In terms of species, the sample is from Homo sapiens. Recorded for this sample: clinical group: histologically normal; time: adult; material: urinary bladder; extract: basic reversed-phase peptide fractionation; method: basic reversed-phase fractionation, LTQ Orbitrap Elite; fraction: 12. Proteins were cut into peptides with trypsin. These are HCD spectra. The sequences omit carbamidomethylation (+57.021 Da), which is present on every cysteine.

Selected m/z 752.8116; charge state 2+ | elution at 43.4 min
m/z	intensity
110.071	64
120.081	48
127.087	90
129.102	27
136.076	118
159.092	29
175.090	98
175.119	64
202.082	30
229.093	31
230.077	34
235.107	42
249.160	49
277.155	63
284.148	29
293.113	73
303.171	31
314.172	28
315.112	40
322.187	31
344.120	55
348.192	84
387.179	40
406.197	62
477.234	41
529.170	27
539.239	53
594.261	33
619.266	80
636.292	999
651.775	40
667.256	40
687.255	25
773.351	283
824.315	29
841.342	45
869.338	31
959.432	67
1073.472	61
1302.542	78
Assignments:
175.119 y1 +R
322.187 y2 +F
539.239 y4 +GC
636.292 y5 +P
773.351 y6 +H
387.179 y6 2+
959.432 y7 +W
1073.472 y8 +N
594.261 y9 2+ +N
1302.542 y10 +N[+0.9840]
651.775 y10 2+
869.338 b7
619.266 y5-NH3
529.170 b5-NH3
175.090 a2
841.342 a7
202.082 internal-N[+0.9840]N-CO
229.093 internal-NN
230.077 internal-N[+0.9840]N
315.112 internal-PGC
344.120 internal-N[+0.9840]NN
110.071 imm. H
120.081 imm. F
159.092 imm. W
Suggested sequence: AMN[+0.9840]NNWHPGCFR [high]
PTMs: deamidation on N3; Error: -3.3 ppm; Intensity explained: 74%; Source protein: LIM and senescent cell antigen-like-containing domain protein 2 (LIMS2, Q7Z4I7); Residues: 90-101; Species: Homo sapiens; Measured neutral mass: 1503.609 Da